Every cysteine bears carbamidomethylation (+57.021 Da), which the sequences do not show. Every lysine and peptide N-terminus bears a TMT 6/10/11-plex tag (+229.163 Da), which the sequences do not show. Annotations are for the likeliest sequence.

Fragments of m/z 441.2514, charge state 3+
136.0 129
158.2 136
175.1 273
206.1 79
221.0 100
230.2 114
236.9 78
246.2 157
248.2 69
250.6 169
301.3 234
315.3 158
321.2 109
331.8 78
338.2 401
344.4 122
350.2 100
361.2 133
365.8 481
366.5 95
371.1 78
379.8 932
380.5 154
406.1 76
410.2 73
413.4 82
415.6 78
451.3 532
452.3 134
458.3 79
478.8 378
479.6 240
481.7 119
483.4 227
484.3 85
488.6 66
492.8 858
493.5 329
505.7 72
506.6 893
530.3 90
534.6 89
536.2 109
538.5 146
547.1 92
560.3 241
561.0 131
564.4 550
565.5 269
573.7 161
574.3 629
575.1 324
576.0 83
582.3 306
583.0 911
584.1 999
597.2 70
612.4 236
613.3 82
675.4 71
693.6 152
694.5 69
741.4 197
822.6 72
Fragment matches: y1 +R = 175.1; y2 +Y = 338.2; y3 +L = 451.3; y4 +L = 564.4; y5 +E = 693.6; y6 +E = 822.6; b1 +N = 344.4; b2++ +R = 250.6; b3++ +E = 315.3; b4++ +E = 379.8; b6++ +LL = 492.8; b7++ +Y = 574.3; y5-H2O = 675.4; b2-NH3 = 483.4; b3-NH3 = 612.4; y2-NH3 or y7-H2O+++ = 321.2; Y immonium = 136.0; y3 isotope = 452.3; b2-NH3 isotope = 484.3; y4 isotope = 565.5; b3-NH3 isotope = 613.3; y5 isotope = 694.5
Ranking: {"NREELLYR": 0.99}
Elemental formula: C55[13C]4H97N16[15N]O17
Intensity explained: 42%
Backbone bonds with an ion: 7 of 7
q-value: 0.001
Precursor neutral mass: 1320.732 Da
Stretches of unproven order: none

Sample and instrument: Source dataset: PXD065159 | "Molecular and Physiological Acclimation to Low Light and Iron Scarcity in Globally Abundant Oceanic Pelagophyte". Organism of origin: Pelagomonas calceolata. The sample: strain: CCMP1756; material: cells; medium: Aquil synthetic seawater; mixed conditions: iron replete, deplete and resupply at high and low light, day and night, plus pooled reference; fraction: 3. Protease: trypsin. Measured on LTQ Orbitrap Velos (CID). MS2 resolution: low (0.5 m/z tolerance).